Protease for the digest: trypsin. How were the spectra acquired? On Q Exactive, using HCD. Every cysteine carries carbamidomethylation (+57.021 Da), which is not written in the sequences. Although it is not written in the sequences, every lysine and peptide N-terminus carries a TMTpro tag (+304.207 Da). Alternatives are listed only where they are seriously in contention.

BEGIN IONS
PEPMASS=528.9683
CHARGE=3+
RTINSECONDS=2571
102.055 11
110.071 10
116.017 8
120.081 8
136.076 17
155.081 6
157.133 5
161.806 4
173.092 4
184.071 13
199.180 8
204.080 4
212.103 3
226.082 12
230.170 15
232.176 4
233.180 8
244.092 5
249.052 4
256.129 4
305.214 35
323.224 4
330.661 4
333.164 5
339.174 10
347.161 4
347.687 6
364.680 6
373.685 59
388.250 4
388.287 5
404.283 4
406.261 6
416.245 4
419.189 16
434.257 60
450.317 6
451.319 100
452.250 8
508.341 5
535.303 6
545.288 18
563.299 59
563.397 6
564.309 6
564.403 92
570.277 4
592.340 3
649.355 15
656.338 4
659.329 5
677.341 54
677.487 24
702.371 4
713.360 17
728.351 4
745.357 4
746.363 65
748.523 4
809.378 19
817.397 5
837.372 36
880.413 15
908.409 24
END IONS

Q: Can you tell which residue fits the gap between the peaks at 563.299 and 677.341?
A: The match is asparagine (N): gap 114.042, residue mass 114.043.

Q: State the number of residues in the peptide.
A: The peptide has 8 residues.

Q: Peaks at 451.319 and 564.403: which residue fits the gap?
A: With a residue mass of 113.084, leucine or isoleucine (L/I) matches the gap of 113.084.

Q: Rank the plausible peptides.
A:
- EENCAILK: secure, 99%

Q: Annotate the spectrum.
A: 451.319 = y1; 564.403 = y2; 677.487 = y3; 748.523 = y4; 434.257 = b1; 563.299 = b2; 677.341 = b3; 837.372 = b4; 908.409 = b5; 545.288 = b2-H2O; 659.329 = b3-H2O; 406.261 = a1; 535.303 = a2; 809.378 = a4; 880.413 = a5; 226.082 = internal EN-H2O; 244.092 = internal EN; 102.055 = imm E; 305.214 = tag ion

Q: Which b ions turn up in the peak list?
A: b1, b2, b3, b4 and b5.

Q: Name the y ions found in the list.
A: y1, y2, y3 and y4.